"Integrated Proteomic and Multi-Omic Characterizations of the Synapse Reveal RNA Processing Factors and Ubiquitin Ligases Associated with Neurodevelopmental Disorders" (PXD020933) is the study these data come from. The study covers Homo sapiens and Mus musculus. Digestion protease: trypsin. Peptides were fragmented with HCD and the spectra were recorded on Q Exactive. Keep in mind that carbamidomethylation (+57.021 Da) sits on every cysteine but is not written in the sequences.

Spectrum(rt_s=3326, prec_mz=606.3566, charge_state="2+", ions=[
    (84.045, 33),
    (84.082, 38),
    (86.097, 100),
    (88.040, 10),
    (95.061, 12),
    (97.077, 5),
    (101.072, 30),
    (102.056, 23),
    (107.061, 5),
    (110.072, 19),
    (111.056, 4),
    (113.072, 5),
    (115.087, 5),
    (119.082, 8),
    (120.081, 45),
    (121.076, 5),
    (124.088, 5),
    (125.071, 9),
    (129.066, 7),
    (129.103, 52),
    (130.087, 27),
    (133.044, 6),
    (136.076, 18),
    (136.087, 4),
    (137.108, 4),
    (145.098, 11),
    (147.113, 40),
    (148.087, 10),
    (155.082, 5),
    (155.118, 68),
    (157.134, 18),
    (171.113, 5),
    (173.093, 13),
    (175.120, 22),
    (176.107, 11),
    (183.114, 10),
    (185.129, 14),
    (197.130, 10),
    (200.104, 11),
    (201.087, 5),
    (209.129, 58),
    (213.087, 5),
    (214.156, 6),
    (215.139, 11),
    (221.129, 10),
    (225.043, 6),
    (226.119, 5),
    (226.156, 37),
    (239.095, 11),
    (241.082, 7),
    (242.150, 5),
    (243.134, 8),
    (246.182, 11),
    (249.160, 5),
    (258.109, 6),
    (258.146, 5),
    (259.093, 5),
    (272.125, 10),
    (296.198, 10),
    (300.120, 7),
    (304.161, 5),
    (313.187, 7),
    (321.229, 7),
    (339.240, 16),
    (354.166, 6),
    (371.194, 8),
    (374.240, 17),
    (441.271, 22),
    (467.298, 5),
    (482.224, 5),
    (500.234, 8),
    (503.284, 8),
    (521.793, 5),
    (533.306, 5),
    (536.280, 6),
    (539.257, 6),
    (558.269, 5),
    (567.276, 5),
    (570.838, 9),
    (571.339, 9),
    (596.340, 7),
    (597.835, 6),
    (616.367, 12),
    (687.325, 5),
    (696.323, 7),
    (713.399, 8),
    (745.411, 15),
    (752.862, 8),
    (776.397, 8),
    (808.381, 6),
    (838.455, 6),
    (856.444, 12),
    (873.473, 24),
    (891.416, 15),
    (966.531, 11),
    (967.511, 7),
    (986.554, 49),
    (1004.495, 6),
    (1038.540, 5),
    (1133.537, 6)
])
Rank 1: [Delta:H(2)C(2)]-AKLQELEGAVK (medium)
Identified fragments: 147.113 (y1), 246.182 (y2), 374.240 (y4), 503.284 (y5), 616.367 (y6), 745.411 (y7), 873.473 (y8), 986.554 (y9), 226.156 (b2), 339.240 (b3), 467.298 (b4), 596.340 (b5), 966.531 (b9), 533.306 (b10^2), 129.103 (y1-H2O), 130.087 (y1-NH3), 856.444 (y8-NH3), 209.129 (b2-NH3), 321.229 (b3-H2O), 258.109 (EGA internal), 371.194 (LQE internal), 500.234 (QELE internal), 84.045 (E-H2O immonium), 84.082 (K-NH3 immonium), 86.097 (L/I immonium), 101.072 (Q immonium), 102.056 (E immonium)